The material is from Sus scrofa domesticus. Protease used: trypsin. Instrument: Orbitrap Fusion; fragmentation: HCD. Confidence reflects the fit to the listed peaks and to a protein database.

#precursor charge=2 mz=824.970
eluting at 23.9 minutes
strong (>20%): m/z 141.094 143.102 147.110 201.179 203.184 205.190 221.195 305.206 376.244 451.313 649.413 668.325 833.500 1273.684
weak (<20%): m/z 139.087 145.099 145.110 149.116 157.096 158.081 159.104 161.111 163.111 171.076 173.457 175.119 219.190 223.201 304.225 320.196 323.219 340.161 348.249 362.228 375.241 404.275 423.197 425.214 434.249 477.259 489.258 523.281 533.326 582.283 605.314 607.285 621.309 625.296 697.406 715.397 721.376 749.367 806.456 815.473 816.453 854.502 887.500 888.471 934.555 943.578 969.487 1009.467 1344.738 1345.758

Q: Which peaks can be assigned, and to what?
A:
m/z 340.161: int(PGGQ)
m/z 348.249: a1+
m/z 376.244: b1+
m/z 451.313: y1+
m/z 523.281: y7-NH3++
m/z 649.413: y3+
m/z 697.406: b5-H2O+
m/z 715.397: b5+
m/z 815.473: y5-H2O+
m/z 816.453: b6+
m/z 833.500: y5+
m/z 934.555: y6+
m/z 1273.684: y10+

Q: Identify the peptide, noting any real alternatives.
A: (itraq8)-APGGQTPSPTK(itraq8), 0.98